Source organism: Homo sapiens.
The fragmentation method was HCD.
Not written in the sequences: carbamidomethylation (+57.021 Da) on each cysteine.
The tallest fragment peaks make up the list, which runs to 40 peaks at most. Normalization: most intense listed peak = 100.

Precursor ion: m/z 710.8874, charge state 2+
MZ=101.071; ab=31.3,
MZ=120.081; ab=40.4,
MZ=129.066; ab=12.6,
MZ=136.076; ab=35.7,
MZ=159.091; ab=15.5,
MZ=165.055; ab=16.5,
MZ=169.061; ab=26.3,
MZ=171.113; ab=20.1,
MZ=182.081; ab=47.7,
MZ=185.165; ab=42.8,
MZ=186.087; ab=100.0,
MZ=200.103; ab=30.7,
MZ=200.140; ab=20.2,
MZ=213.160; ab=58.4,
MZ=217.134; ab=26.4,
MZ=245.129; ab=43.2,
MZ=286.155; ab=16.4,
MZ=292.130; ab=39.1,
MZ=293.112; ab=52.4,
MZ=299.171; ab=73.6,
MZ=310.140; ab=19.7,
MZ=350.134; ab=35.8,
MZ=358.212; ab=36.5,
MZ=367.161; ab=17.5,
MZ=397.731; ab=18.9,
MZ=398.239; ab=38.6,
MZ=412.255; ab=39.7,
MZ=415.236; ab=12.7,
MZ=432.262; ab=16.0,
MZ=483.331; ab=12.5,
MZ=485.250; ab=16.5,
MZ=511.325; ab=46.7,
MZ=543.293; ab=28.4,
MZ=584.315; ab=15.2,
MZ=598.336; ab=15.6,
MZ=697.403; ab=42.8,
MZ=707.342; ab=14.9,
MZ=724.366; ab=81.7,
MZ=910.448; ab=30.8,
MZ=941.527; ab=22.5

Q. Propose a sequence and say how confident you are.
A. IVAQVWPFLGQY
Posterior probability: 0.99
Lower-ranked matches: n/a

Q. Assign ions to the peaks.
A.
m/z 182.081: y1
m/z 310.140: y2
m/z 367.161: y3
m/z 724.366: y6
m/z 910.448: y7
m/z 213.160: b2
m/z 412.255: b4
m/z 511.325: b5
m/z 697.403: b6
m/z 941.527: b8
m/z 292.130: y2-H2O
m/z 293.112: y2-NH3
m/z 350.134: y3-NH3
m/z 707.342: y6-NH3
m/z 185.165: a2
m/z 483.331: a5
m/z 171.113: internal-VA
m/z 186.087: internal-GQ
m/z 200.103: internal-AQ
m/z 217.134: internal-PF-CO
m/z 245.129: internal-PF
m/z 286.155: internal-VW
m/z 299.171: internal-VAQ
m/z 358.212: internal-PFL
m/z 398.239: internal-VAQV
m/z 415.236: internal-PFLG
m/z 485.250: internal-AQVW
m/z 543.293: internal-PFLGQ
m/z 101.071: imm(Q)
m/z 120.081: imm(F)
m/z 136.076: imm(Y)
m/z 159.091: imm(W)

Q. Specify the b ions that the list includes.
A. b2, b4, b5, b6 and b8.

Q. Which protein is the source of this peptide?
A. Extended synaptotagmin-1 (ESYT1, Q9BSJ8), residues 145 to 156.

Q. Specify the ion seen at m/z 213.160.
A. The peak at m/z 213.160 comes from b2, that is, the first 2 residues (IV), charge 1+.

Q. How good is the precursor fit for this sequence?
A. The m/z should be 710.8848 in theory, so the error is +3.6 ppm.